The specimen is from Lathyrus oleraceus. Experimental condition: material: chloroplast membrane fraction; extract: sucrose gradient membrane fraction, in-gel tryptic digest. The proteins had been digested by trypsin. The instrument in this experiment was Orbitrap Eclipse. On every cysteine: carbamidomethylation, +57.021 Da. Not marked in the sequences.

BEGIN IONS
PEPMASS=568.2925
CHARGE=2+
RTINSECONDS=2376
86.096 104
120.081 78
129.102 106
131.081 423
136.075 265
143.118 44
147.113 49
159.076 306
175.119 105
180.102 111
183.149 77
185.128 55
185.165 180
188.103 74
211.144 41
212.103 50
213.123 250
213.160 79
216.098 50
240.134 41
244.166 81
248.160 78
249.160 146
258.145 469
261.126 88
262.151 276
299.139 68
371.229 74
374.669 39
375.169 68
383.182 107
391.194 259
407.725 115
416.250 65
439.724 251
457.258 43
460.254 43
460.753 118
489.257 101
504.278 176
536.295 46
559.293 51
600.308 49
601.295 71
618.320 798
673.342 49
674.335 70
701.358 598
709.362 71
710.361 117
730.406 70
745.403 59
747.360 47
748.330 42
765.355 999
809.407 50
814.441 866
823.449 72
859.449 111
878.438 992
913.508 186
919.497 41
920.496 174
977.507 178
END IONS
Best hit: SAVLM(ox)NLESR
Estimated confidence: secure
Lower-ranked matches: nothing close
PTMs: oxidation on M5 | Elemental formula: C46H82N14O17S | Precursor error: +0.1 ppm | Intensity explained: 74% | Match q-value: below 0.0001 | Protein match: Complex III subunit II (KIW84_045995, A0A9D4XLW6) | Location: 474-483 | Organism: Pisum sativum | Measured neutral mass: 1134.570 Da
Annotated peaks: 86.096 (immonium L/I), 131.081 (a2), 159.076 (b2), 175.119 (y1), 185.165 (int VL-CO), 213.160 (int VL), 240.134 (b3-H2O), 258.145 (b3), 261.126 (int LM(ox)), 262.151 (y2), 371.229 (b4), 374.669 (y6-NH3 2+), 375.169 (int LM(ox)N), 383.182 (y6 2+), 391.194 (y3), 407.725 (y7-CH4SO 2+), 439.724 (y7 2+), 457.258 (y8-CH4SO 2+), 489.257 (y8 2+), 504.278 (y4), 536.295 (parent-CH4SO 2+), 600.308 (y5-H2O), 601.295 (y5-NH3), 618.320 (y5), 701.358 (y6-CH4SO), 748.330 (y6-NH3), 765.355 (y6), 814.441 (y7-CH4SO), 878.438 (y7), 913.508 (y8-CH4SO), 977.507 (y8)